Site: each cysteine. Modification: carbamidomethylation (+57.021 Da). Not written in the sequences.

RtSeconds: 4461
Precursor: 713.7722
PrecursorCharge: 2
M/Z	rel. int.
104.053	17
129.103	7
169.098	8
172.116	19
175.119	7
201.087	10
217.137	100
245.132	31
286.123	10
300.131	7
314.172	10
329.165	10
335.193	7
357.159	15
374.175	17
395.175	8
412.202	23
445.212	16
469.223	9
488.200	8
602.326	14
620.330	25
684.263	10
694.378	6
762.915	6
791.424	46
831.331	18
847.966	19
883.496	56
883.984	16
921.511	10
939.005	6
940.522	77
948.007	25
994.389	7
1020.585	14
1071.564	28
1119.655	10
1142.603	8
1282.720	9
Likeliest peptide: ESDTYFCMSMR (90%)
Chemical formula: C58H87N15O21S3; Theoretical neutral mass: 1425.5363 Da; Precursor error: -4.5 ppm; Matched intensity: 8%; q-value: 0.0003; Protein: Peptidyl-glycine alpha-amidating monooxygenase (Pam, P97467); Protein's organism: Mus musculus; Order not shown by the fragments: E1-T4, C7-M10
Peak labels: 831.331 = y6, 104.053 = imm M, 684.263 = y5, 175.119 = y1, 994.389 = y7
Looks chimeric with: MIEAIGNQYVVARPVYSTK [z=3] - 245.132 = b2, 335.193 = y3, 374.175 = b3, 445.212 = b4, 694.378 = y6, 921.511 = y8, 1020.585 = y9, 1119.655 = y10, 1282.720 = y11

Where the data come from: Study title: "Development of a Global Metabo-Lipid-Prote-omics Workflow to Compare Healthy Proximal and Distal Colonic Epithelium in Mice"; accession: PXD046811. The sample was prepared from Mus musculus. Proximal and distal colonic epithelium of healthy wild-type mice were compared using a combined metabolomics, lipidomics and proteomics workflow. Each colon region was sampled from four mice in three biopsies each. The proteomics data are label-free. Sample details: genotype: wild type; health: healthy. Enzymatic digestion was performed using trypsin. Run on Q Exactive HF-X, fragmented with HCD.